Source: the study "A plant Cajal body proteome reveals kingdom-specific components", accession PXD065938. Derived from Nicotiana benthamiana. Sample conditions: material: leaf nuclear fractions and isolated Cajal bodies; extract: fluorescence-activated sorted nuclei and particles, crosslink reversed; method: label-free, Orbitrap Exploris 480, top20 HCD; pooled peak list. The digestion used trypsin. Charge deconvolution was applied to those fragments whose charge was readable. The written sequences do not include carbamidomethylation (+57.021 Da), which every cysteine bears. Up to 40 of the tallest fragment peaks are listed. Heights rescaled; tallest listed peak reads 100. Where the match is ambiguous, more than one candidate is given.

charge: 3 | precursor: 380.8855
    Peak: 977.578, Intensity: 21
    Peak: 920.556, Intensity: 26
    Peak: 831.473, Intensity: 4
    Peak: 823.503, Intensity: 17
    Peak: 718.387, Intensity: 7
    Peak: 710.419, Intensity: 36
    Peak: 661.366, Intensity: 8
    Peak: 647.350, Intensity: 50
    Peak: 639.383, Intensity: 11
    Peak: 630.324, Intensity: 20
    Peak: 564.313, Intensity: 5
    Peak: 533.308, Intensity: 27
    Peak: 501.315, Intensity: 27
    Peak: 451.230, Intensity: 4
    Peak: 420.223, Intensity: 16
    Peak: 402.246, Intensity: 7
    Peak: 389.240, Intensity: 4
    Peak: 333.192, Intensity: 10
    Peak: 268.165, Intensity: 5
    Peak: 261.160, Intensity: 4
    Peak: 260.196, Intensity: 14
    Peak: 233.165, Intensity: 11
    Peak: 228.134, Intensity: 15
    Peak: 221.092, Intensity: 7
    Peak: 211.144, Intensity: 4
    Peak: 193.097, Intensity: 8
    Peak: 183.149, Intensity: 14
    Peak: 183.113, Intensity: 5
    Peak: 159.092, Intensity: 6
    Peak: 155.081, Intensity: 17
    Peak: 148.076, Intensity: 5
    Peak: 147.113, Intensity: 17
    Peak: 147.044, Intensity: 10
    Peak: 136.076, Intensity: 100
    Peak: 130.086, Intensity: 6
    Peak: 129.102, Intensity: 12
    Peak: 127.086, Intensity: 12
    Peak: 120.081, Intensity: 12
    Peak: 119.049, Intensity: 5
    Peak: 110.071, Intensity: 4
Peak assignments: {"y1": 147.113, "y2": 260.196, "y3": 389.240, "y5": 639.383, "y6": 710.419, "y7": 823.503, "y8": 920.556, "y9": 977.578, "b2": 221.092, "y1-H2O": 129.102, "y1-NH3": 130.086, "a2": 193.097, "int GP-CO": 127.086, "int GP": 155.081, "int PI-CO": 183.149, "int PI": 211.144, "int GPI": 268.165, "int AHIE": 451.230, "int PIAHIE": 661.366, "imm(H)": 110.071, "imm(Y)": 136.076}
Peptide candidates:
1. YGPIAHIELK, confident, 99%
Chemical formula: C54H85N13O14
Monoisotopic mass: 1139.6339 Da
Precursor mass error: +0.7 ppm
Explained intensity: 58%
Neutral mass: 1139.635 Da
Order not fixed by the main ion series: H6-I7